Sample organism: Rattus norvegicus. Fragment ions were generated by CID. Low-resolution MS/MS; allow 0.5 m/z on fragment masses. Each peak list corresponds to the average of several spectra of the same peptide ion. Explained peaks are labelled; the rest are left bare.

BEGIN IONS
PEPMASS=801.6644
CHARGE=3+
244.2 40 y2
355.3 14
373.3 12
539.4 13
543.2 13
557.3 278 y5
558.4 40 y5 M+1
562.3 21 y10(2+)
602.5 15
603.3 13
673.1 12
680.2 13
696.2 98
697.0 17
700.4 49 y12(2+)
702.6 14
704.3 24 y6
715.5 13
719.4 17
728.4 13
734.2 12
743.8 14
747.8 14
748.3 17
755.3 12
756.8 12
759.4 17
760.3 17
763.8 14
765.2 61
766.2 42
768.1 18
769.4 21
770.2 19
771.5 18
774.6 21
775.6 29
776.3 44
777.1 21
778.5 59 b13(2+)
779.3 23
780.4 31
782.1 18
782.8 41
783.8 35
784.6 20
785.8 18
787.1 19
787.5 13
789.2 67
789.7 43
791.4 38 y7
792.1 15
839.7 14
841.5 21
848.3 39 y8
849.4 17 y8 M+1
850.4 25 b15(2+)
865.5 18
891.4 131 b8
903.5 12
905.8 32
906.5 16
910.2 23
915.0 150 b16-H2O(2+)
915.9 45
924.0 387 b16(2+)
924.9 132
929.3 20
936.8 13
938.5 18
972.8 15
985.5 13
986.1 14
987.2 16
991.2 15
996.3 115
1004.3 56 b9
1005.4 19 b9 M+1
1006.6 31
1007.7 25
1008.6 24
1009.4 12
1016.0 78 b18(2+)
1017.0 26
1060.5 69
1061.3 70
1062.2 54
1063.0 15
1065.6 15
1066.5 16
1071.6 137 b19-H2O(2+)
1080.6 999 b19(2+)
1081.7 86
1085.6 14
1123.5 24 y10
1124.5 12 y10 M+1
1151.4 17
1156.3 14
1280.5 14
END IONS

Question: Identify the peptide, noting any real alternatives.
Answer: DSAQKDDMIFEDC(+57.02)GSM(+15.99)PSEPK
Probability correct: 99%

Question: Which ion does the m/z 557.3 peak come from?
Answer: The signal at m/z 557.3 corresponds to y5, namely the last 5 residues (PSEPK), charge 1+.

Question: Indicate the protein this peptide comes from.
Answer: Sodium/potassium-transporting ATPase subunit beta-1 (Atp1b1, P07340), residues 114 to 134.

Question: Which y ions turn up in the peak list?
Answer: y2, y5, y6, y7, y8, y10 and y12.